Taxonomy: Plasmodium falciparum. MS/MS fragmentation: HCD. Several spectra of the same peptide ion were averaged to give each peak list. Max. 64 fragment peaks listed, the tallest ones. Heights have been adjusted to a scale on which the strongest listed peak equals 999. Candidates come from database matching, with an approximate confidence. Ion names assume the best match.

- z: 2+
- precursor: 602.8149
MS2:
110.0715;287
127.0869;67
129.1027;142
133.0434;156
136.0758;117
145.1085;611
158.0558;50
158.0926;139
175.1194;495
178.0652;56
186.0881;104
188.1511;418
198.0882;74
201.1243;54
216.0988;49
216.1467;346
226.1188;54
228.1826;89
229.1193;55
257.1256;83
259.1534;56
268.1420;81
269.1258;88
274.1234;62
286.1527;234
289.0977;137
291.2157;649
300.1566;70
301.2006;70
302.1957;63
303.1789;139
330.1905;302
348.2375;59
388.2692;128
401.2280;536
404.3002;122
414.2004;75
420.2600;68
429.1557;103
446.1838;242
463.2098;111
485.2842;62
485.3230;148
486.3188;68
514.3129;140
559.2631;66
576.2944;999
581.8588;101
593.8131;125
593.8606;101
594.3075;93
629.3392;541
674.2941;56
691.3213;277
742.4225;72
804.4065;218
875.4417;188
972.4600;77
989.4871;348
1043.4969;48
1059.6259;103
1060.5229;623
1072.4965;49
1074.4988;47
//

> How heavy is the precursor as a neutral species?
With 1.00728 as the proton mass, (m/z − 1.00728) × 2 = 1203.615 Da.

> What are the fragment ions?
175.1194: y1, 303.1789: y2, 463.2098: y3, 576.2944: y4, 691.3213: y5, 804.4065: y6, 875.4417: y7, 989.4871: y8, 216.1467: b1, 330.1905: b2, 401.2280: b3, 514.3129: b4, 629.3392: b5, 742.4225: b6, 158.0926: y1-NH3, 286.1527: y2-NH3, 446.1838: y3-NH3, 559.2631: y4-NH3, 674.2941: y5-NH3, 972.4600: y8-NH3, 188.1511: a1, 302.1957: a2, 486.3188: a4, 593.8131: precursor-H2O 2+, 594.3075: precursor-NH3 2+, 186.0881: internal-NA, 201.1243: internal-LD-CO, 229.1193: internal-LD, 274.1234: internal-LC[Carbamidomethyl], 289.0977: internal-C[Carbamidomethyl]Q, 300.1566: internal-ALD, 414.2004: internal-NALD, 133.0434: C(cam) immonium, 145.1085: cleaved tag

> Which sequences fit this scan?
[iTRAQ4plex]-ANALDLC[Carbamidomethyl]QR (very strong)

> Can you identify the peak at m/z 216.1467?
The peak at m/z 216.1467 is b1: the first residue (A), charge 1+.